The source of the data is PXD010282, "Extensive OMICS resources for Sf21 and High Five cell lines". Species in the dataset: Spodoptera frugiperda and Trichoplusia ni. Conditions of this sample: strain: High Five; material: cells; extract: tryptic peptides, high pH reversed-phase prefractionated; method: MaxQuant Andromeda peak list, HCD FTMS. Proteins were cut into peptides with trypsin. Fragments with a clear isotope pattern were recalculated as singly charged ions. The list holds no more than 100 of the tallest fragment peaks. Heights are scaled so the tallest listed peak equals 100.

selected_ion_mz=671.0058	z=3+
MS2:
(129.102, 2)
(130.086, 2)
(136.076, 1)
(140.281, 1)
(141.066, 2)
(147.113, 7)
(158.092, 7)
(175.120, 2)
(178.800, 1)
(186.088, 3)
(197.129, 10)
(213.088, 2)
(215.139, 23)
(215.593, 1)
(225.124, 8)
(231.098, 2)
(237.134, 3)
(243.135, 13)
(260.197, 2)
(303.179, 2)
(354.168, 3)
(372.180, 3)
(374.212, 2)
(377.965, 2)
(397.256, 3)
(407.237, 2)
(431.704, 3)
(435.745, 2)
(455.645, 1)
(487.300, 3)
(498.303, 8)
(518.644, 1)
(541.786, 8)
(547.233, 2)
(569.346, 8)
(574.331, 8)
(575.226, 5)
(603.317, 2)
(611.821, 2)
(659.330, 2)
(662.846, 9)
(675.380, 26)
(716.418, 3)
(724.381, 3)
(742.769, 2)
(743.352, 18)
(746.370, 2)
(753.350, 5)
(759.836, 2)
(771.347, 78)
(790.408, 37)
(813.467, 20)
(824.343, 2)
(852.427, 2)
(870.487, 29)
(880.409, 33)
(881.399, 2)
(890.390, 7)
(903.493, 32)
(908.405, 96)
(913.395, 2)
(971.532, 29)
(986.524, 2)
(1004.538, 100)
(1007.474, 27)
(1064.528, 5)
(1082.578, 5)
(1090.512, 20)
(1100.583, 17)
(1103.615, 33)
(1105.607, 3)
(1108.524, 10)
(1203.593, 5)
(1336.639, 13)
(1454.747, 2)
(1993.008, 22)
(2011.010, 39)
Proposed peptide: EC[+57.0215]REPVHVTLDTSLAGAR (confident)
PTMs: carbamidomethylation on C2; Formula: C83H139N27O29S; Theoretical neutral mass: 2009.9953 Da; Error: +0.1 ppm; Order taken from the database: E1-E4, P5-V6, G16-A17
Annotated peaks:
m/z 158.092: y1-NH3
m/z 175.120: y1
m/z 197.129: int. PV
m/z 215.139: int. TL
m/z 237.134: int. VH
m/z 303.179: y3
m/z 374.212: y4
m/z 487.300: y5
m/z 547.233: a4
m/z 574.331: y6
m/z 575.226: b4
m/z 675.380: y7
m/z 743.352: a6
m/z 771.347: b6
m/z 790.408: y8
m/z 880.409: a7
m/z 890.390: b7-H2O
m/z 903.493: y9
m/z 908.405: b7
m/z 986.524: y10-H2O
m/z 1004.538: y10
m/z 1007.474: b8
m/z 1090.512: b9-H2O
m/z 1103.615: y11
m/z 1108.524: b9
m/z 1203.593: b10-H2O
m/z 1336.639: b11
m/z 2011.010: p